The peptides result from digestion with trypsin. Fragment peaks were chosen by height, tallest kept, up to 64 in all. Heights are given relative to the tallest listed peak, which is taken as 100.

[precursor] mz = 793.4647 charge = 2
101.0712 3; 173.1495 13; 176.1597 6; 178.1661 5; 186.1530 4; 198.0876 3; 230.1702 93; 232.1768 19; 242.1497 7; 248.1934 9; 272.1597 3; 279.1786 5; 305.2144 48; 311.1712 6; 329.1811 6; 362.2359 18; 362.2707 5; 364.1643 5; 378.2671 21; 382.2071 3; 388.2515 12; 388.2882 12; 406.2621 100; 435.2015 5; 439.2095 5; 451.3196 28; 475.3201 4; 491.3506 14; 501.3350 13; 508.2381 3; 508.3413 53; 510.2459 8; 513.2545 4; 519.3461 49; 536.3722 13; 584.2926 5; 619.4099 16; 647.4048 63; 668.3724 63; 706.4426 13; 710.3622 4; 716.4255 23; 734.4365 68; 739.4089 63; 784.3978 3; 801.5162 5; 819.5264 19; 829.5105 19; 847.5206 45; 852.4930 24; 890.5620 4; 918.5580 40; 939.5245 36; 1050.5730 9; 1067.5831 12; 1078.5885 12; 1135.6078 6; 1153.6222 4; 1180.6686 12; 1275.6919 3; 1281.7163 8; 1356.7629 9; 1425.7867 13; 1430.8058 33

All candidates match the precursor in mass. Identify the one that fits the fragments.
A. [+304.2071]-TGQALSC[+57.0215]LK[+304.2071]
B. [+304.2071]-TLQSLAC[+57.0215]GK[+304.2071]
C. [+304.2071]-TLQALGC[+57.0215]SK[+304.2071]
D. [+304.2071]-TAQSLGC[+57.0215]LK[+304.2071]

B, [+304.2071]-TLQSLAC[+57.0215]GK[+304.2071].

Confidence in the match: firm
Annotation: b1 at 406.26, b4 at 734.44, b3 at 647.40, y4 at 739.41, y3 at 668.37, y2 at 508.34, b2 at 519.35, intact tag at 305.21, b5 at 847.52, b6 at 918.56, y6 at 939.52, y1 at 451.32, y5 at 852.49, b4-H2O at 716.43, a1 at 378.27, b5-H2O at 829.51, a5 at 819.53, a3 at 619.41, a2 at 491.35, b2-H2O at 501.34, a4 at 706.44, y8 at 1180.67, b7 at 1078.59, y7 at 1067.58, LQ internal at 242.15, LQS internal at 329.18, b8 at 1135.61, LQS-H2O internal at 311.17, a6 at 890.56, immonium Q at 101.07, SLA internal at 272.16